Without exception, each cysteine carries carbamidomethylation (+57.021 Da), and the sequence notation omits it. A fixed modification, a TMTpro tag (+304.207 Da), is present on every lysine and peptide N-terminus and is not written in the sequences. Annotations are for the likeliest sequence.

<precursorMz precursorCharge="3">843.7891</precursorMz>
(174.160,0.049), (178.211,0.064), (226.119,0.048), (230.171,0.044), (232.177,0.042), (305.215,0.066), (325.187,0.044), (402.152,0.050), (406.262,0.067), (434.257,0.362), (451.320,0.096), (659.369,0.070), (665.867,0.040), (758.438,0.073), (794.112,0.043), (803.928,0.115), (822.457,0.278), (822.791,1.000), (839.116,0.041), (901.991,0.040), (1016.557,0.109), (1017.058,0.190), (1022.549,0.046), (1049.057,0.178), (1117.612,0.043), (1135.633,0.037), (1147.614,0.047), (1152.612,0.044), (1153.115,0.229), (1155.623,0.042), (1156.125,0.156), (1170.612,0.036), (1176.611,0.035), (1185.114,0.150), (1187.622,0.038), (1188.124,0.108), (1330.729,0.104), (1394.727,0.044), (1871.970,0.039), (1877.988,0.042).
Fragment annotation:
| m/z | ion |
|---|---|
| 451.32 | y_1 |
| 1394.73 | y_9 |
| 434.26 | b_1 |
| 659.37 | b_3 |
| 758.44 | b_4 |
| 1022.55 | b_6 |
| 1135.63 | b_7 |
| 1330.73 | y_9-CH4SO |
| 406.26 | a_1 |
| 822.46 | p-CH4SO(3+) |
| 305.22 | tag ion |
Sequence: EPQVYTLPPSREEM(ox)TK
Assignment confidence: strong
Modifications: oxidation on M14 | Chemical formula: C99[13C]14H183N23[15N]4O35S | Monoisotopic mass: 2528.3442 Da | Error: +0.5 ppm | Intensity explained: 29% | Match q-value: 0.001 | Measured neutral mass: 2528.345 Da

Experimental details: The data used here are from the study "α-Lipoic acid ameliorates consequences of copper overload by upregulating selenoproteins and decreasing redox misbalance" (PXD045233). Species sampled: Mus musculus. Conditions of this sample: strain: 3T3-L1; material: preadipocytes; method: TMTpro labelling, no fractionation. Digestion enzyme: trypsin. How were the ions fragmented? By HCD.